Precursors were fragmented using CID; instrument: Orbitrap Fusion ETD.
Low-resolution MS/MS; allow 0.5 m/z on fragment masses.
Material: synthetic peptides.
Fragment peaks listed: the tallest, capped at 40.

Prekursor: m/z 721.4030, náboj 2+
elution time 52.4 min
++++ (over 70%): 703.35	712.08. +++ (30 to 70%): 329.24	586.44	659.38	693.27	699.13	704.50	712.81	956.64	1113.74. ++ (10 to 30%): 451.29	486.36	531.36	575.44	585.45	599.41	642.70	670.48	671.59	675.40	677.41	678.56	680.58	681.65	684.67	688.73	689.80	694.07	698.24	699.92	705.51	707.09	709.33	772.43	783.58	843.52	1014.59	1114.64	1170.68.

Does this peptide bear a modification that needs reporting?
Yes. Modification(s): carbamidomethylation on C9.

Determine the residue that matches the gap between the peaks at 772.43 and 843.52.
With a residue mass of 71.04, alanine (A) matches the gap of 71.09.

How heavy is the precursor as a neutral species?
1440.791 Da = 2 × (m/z − 1.00728).

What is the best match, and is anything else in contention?
AGPFILALC(+57.02)AVGPR, probability 99%

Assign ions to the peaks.
y3 329.24, b5 486.36, b6 599.41, y6 659.38, b7 670.48, precursor-H2O++ 712.08, y7 772.43, b8 783.58, y8 843.52, y9 956.64, b10 1014.59, b11 1113.74, b11 isotope 1114.64, b12 1170.68

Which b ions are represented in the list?
b5, b6, b7, b8, b10, b11 and b12.

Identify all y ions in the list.
y3, y6, y7, y8 and y9.

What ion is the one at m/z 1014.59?
The ion observed at m/z 1014.59 is b10. It represents the first 10 residues (AGPFILALCA), charge 1+.